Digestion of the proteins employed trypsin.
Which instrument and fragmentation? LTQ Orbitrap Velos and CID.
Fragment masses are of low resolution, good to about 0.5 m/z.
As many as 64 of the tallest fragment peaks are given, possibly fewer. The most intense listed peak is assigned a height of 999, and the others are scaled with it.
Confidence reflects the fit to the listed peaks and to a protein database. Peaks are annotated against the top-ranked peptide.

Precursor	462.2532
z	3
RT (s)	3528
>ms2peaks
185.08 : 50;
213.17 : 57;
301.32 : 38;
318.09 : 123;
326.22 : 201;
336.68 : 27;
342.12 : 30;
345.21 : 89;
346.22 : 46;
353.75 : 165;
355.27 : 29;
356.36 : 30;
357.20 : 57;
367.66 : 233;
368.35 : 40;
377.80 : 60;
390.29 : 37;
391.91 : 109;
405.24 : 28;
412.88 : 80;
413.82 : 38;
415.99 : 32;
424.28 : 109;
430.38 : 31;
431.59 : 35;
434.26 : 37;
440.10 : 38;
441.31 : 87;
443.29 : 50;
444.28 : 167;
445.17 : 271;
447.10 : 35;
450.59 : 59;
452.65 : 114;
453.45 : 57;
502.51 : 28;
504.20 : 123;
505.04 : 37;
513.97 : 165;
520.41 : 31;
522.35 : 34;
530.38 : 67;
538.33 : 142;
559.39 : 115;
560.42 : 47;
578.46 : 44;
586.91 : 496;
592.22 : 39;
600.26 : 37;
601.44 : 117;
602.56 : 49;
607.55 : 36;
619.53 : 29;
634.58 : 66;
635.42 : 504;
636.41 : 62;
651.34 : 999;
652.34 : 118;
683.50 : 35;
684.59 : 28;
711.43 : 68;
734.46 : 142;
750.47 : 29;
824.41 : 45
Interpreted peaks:
y(3) 390.29
y(4) 504.20
y(5) 651.34
y(6) 750.47
y(7)++ 424.28
y(9)++ 530.38
y(10)++ 586.91
b(2) 213.17
b(3) 326.22
b(5) 538.33
b(6) 635.42
b(6)++ 318.09
b(7) 734.46
b(7)++ 367.66
b(8)++ 441.31
y(4) iso1 505.04
b(6) iso1 636.41
y(5) iso1 652.34
ID: VILPDPVFNDQK [99%]
Precursor mass error: -1.5 ppm
Observed mass: 1383.738 Da